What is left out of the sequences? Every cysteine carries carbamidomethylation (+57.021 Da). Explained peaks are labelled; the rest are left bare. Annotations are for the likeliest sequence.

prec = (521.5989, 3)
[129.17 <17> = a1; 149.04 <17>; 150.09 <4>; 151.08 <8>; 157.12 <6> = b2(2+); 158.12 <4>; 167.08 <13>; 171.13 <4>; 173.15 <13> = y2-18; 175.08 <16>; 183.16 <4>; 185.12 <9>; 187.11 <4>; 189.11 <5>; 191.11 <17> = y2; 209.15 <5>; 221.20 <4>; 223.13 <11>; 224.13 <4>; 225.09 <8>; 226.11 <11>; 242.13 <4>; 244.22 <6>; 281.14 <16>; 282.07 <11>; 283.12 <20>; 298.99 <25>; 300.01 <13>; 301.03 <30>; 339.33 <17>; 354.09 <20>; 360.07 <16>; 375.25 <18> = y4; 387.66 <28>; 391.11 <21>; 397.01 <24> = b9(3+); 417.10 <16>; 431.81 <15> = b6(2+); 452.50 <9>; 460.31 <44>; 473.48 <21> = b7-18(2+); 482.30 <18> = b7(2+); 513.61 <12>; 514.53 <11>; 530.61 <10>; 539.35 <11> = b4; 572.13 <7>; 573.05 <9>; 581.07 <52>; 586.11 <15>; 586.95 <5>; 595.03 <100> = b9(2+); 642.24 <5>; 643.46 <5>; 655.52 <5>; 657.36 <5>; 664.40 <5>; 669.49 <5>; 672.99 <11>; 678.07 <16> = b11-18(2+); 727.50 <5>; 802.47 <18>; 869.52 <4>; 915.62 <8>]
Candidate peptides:
1) RRPEWHTPQPSTA 99%
Elemental formula: C68H103N23O20 | Error: -0.1 ppm | Share of listed intensity explained: 31% | Source protein: Enoyl-CoA hydratase domain-containing protein 3, mitochondrial (MSMEI_1554, I7FYG3) | Measured neutral mass: 1561.775 Da

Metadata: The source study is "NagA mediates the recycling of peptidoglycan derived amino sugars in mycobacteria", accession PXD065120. organism=Mycolicibacterium smegmatis. Recorded for this sample: material: whole cells; medium: Middlebrook 7H9; time: mid-exponential phase (OD600 0.8); genotype: wild type. For digestion, trypsin was used. These spectra were measured on Orbitrap Fusion. Fragment masses are of low resolution, good to about 0.5 m/z.